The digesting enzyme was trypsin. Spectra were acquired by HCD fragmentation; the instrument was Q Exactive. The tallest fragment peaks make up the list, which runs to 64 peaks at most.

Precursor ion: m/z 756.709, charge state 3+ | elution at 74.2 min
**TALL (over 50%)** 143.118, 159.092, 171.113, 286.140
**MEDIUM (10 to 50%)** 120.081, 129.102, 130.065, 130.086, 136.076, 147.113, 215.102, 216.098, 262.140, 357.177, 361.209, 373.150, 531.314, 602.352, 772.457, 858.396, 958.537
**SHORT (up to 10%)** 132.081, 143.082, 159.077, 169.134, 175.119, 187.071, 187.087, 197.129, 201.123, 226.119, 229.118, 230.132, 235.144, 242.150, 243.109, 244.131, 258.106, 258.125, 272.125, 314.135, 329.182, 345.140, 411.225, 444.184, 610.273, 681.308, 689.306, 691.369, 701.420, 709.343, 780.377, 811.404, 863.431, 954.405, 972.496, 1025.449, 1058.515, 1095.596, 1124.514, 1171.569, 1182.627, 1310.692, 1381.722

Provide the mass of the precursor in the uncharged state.
In daltons, 2267.105, from (m/z − 1.00728) × 3.

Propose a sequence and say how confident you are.
AVDAWSQEAGASHWAVAGLVDK (firm, 99%)

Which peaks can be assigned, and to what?
| m/z | ion |
|---|---|
| 129.10 | y1-18 |
| 130.09 | y1-17 |
| 143.12 | a2 |
| 147.11 | y1 |
| 159.08 | AS internal |
| 159.09 | imm. W |
| 171.11 | b2 |
| 187.07 | DA internal |
| 215.10 | VD internal |
| 216.10 | SQ internal |
| 242.15 | AVA internal |
| 244.13 | y2-18 |
| 258.13 | AW internal |
| 262.14 | y2 |
| 286.14 | b3 |
| 329.18 | a4 |
| 345.14 | SQE internal |
| 357.18 | b4 |
| 361.21 | y3 |
| 373.15 | DAW internal |
| 531.31 | y5 |
| 602.35 | y6 |
| 691.37 | y14(2+) |
| 701.42 | y7 |
| 772.46 | y8 |
| 811.40 | y16-17(2+) |
| 863.43 | y17(2+) |
| 958.54 | y9 |
| 1095.60 | y10 |
| 1182.63 | y11 |
| 1310.69 | y13 |
| 1381.72 | y14 |

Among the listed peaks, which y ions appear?
y1, y2, y3, y5, y6, y7, y8, y9, y10, y11, y13, y14 and y17.